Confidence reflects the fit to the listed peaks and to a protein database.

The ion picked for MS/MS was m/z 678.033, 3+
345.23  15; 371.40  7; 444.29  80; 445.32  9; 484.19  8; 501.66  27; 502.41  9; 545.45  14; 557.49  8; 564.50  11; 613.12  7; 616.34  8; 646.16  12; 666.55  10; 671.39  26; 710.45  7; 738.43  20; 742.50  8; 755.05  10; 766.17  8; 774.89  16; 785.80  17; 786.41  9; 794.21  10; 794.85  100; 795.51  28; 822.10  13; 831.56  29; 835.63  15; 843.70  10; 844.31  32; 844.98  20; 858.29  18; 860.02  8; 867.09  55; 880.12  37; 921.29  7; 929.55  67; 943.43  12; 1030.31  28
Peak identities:
345.23: y3 +AVR
444.29: y4 +V
557.49: y5 +I
671.39: y6 +N
742.50: y7 +A
501.66: y9++ +PY
545.45: y10++ +S
710.45: y13++ +KSD
774.89: y14++ +E
831.56: y15++ +L
867.09: y16++ +A
616.34: y17+++ +I
484.19: b5
613.12: b6 +E
371.40: b7++ +K
943.43: b9 +SD
564.50: b11++ +SP
738.43: b14++ +YAN
794.85: b15++ +I
844.31: b16++ +V
880.12: b17++ +A
929.55: b18++ +V
835.63: b16-H2O++
646.16: y12++ or b12++
445.32: y4 iso1
Likeliest peptide: DAIALEKSDSPYANIVAVR
Conf.: confident, 99%
Molecular formula: C89H146N24O30
Calculated mass: 2031.0637 Da
Explained intensity: 76%
Bond coverage: 16 of 18

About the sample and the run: The sample was prepared from Lactiplantibacillus plantarum WCFS1. Recorded for this sample: strain: WCFS1; material: culture supernatant proteins; medium: chemically defined medium; extract: TCA precipitation, SDS-PAGE gel slices; genotype: lgt deletion mutant; fraction: gel slice 5. The proteins were cleaved with trypsin. The instrument in this experiment was LTQ Orbitrap; ions were fragmented by CID. Fragments were measured at unit resolution, so match them within 0.5 m/z.